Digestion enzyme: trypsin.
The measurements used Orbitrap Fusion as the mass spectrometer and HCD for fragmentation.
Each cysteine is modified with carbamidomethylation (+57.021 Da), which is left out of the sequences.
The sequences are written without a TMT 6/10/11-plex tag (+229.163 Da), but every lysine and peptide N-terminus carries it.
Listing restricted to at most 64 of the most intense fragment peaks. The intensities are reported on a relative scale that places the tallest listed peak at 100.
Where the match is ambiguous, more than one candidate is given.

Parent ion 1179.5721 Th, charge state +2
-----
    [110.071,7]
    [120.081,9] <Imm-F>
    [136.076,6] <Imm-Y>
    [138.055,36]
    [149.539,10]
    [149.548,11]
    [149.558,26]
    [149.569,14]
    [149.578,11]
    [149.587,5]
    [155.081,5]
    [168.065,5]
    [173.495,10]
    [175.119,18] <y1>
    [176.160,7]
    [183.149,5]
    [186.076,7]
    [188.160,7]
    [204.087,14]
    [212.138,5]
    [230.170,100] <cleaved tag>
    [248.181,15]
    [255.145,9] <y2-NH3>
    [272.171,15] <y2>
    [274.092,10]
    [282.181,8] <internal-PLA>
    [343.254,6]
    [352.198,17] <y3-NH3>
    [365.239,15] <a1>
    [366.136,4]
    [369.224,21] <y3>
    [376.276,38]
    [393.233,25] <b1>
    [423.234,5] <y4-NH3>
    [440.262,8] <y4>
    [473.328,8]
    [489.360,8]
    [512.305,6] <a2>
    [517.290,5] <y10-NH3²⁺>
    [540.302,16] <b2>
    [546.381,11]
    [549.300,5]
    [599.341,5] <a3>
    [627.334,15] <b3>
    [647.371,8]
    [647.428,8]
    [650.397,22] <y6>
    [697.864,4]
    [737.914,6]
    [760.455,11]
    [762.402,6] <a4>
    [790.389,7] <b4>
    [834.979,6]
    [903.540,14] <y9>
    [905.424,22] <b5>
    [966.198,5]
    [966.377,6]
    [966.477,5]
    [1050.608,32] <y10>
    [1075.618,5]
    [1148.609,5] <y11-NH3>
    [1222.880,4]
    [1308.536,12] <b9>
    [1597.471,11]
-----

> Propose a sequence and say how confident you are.
YFSYDCGADFPGVPLAPPR
Match confidence: 0.99
Other candidates: none found

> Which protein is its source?
Laminin subunit beta-2 (LAMB2, A0A8D0Q8X1), residues 260 to 278; it is shared, with other genes numbering 19.

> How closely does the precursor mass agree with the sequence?
Compared with the calculated m/z (1179.5749), the error amounts to -2.4 ppm.